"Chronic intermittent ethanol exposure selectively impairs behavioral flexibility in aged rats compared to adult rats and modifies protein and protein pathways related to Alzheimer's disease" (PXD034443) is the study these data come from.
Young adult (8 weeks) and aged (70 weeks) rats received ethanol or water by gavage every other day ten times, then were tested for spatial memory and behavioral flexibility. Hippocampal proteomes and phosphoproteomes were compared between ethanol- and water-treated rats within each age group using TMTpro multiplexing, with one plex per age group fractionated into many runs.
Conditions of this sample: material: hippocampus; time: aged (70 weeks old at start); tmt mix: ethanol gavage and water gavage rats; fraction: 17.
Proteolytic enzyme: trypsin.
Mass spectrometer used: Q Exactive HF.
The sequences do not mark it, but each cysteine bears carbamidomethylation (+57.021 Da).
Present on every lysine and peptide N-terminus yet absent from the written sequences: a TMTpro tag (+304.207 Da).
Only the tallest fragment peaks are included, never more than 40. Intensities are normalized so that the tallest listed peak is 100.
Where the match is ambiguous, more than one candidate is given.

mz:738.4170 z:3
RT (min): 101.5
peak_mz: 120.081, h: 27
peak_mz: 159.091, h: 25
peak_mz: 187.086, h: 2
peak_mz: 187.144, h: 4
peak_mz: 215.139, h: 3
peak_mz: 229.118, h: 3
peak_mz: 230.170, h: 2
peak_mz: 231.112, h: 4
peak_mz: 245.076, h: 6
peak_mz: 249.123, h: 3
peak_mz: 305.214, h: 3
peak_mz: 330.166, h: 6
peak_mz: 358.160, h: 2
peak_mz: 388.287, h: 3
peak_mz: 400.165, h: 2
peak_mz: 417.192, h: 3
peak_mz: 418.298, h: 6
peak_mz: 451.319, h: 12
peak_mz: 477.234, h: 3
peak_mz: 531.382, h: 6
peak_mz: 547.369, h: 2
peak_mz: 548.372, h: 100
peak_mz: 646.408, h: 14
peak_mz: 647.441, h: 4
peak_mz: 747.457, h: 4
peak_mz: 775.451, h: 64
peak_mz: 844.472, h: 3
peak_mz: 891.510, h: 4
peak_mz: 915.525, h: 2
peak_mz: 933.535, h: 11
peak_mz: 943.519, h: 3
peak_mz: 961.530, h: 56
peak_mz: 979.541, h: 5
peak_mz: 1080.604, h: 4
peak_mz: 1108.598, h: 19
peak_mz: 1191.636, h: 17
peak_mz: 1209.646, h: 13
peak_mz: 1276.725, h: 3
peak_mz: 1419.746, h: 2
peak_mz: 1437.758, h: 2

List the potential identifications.
LLDEWFTLDEVPK (almost certain)

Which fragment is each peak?
immonium F at 120.081, immonium W at 159.091, TL-CO internal at 187.144, TL internal at 215.139, LD internal at 229.118, FT-H2O internal at 231.112, DE internal at 245.076, FT internal at 249.123, tag ion at 305.214, TLD internal at 330.166, LDE internal at 358.160, b1 at 418.298, y1 at 451.319, FTLD internal at 477.234, b2 at 531.382, y2 at 548.372, b3 at 646.408, y3 at 647.441, a4 at 747.457, b4 at 775.451, y5 at 891.510, a5 at 933.535, b5-H2O at 943.519, b5 at 961.530, a6 at 1080.604, b6 at 1108.598, b7-H2O at 1191.636, b7 at 1209.646, b9-H2O at 1419.746, b9 at 1437.758

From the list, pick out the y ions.
y1, y2, y3 and y5.

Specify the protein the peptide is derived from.
Extended synaptotagmin 2 (Esyt2, A0ABK0L8J3), residues 408 to 420; it is shared, with other genes numbering 1.